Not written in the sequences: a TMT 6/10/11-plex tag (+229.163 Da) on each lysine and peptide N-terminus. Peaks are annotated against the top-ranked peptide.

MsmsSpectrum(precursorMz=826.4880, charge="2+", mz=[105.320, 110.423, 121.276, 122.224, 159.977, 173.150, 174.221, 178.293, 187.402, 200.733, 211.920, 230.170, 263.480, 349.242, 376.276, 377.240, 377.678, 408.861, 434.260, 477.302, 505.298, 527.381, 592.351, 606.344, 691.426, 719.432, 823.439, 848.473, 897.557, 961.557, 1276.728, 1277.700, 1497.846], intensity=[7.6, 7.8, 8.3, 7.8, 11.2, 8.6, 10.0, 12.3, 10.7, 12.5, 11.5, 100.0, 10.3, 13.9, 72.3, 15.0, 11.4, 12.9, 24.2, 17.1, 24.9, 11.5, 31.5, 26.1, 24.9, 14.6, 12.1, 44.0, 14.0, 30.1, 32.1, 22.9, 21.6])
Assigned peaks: 376.276 y1 +K | 592.351 y3 +TD | 691.426 y4 +V | 377.240 b1 +F | 434.260 b2 +G | 505.298 b3 +A | 606.344 b4 +T | 719.432 b5 +L | 848.473 b6 +E | 961.557 b7 +I | 349.242 a1 | 477.302 a3 | 230.170 whole tag
What it could be: {"FGATLEIVTDK": "confident, 99%"}
Modified residues: only the fixed ones; Calculated monoisotopic mass: 1650.9598 Da; Precursor error: +1.0 ppm; Share of listed intensity explained: 63%; Backbone bonds with an ion: 9 of 10; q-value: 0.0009; Observed mass: 1650.961 Da; Order taken from the database: T9-D10

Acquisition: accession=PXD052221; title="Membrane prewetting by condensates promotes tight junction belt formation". The sample was taken from Canis lupus familiaris. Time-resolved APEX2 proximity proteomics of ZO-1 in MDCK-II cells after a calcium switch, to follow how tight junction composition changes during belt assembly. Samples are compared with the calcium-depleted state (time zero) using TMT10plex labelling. Sample details: strain: MDCK-II. Protease for the digest: trypsin. Data were collected on Orbitrap Fusion Lumos.